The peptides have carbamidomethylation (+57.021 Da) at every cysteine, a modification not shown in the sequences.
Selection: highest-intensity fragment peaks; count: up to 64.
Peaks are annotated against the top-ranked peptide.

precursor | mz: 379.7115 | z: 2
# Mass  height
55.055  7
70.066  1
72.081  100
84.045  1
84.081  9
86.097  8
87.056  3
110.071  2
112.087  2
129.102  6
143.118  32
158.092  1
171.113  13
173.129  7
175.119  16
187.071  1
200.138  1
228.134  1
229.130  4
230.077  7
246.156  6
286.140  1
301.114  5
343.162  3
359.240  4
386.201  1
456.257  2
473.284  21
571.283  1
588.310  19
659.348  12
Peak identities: y1 +R (175.12); y2 +A (246.16); y3 +I (359.24); y4 +N (473.28); y5 +D (588.31); y6 +A (659.35); b2 +VA (171.11); b3 +D (286.14); y1-NH3 (158.09); y2-NH3 (229.13); y4-NH3 (456.26); y5-NH3 (571.28); a2 (143.12); int. AD (187.07); int. NI-CO (200.14); int. NI (228.13); int. DN (230.08); int. ADN (301.11); int. DNI (343.16); immonium V (72.08); immonium L/I (86.10); immonium N (87.06); immonium R-NH3 (112.09)
Candidates:
- VADNIAR [firm]
Modifications: none
Molecular formula: C31H55N11O11
Calculated monoisotopic mass: 757.4083 Da
Mass error: +0.3 ppm
Share of listed intensity explained: 89%
Bond coverage: 6 of 6
Order not fixed by the main ion series: none

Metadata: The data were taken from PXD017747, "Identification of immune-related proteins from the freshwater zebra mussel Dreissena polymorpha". Sample origin: Dreissena polymorpha. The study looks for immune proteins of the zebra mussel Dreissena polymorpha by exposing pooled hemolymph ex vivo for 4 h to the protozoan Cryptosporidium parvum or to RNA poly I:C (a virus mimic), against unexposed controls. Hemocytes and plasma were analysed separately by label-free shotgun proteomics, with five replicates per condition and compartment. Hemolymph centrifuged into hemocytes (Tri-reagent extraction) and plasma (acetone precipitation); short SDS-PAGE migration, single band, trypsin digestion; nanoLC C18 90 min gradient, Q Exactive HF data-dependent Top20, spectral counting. Enzymatic digestion was performed using trypsin. The instrument in this experiment was Q Exactive HF.